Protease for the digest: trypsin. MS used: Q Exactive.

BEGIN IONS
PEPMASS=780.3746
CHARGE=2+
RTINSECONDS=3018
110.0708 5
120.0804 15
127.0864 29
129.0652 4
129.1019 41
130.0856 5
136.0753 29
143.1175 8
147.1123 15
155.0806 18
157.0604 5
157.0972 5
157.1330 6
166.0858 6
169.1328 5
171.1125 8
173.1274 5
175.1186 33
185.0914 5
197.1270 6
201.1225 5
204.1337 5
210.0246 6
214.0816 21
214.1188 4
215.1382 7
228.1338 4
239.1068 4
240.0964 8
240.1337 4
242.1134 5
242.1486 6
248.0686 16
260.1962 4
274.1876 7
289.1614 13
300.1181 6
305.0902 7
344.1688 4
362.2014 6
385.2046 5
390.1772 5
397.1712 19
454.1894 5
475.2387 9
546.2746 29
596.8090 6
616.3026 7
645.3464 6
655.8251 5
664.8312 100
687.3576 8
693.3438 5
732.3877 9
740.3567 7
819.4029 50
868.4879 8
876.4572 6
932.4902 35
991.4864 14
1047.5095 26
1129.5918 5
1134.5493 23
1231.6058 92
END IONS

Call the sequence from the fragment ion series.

At charge 2+, a precursor m/z of 780.3746 gives a neutral mass of 1558.735 Da.

For the y series, read from the C-terminus and start from water plus a proton (19.018):
y1 175.1186: +156.1008 = R
y2 289.1614: +114.0428 = N
y3 475.2387: +186.0773 = W
y4 546.2746: +71.0359 = A
y5 645.3464: +99.0718 = V
y6 732.3877: +87.0413 = S
y7 819.4029: +87.0152 = S
y8 932.4902: +113.0873 = L/I
y9 1047.5095: +115.0193 = D
y10 1134.5493: +87.0398 = S
y11 1231.6058: +97.0565 = P
From the last y ion to the intact peptide (MH+): 328.14 = an unassigned stretch

Together the steps give [gap 328.14]PSDLSSVAWNR, with each open stretch written as its mass. Leu and Ile weigh the same, so both are written L.

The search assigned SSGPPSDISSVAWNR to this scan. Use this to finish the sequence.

Gap 328.14 -> SSGP (328.138)
Peptide mass: 1558.738 Da (calculated).

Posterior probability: 99%
Ion assignments:
- internal GP-CO, 127.0864
- internal VA-CO, 143.1175
- internal GP, 155.0806
- b2-H2O, 157.0604
- internal PS-CO, 157.0972
- internal VA, 171.1125
- internal IS-CO, 173.1274
- y1, 175.1186
- internal PS, 185.0914
- internal IS, 201.1225
- b3-H2O, 214.0816
- internal SGP, 242.1134
- y2, 289.1614
- internal PSD, 300.1181
- internal PPSD, 397.1712
- y3, 475.2387
- y4, 546.2746
- y11^2, 616.3026
- y5, 645.3464
- y12-H2O^2, 655.8251
- y12^2, 664.8312
- y13^2, 693.3438
- y6, 732.3877
- y7, 819.4029
- y8, 932.4902
- y9, 1047.5095
- y10, 1134.5493
- y11, 1231.6058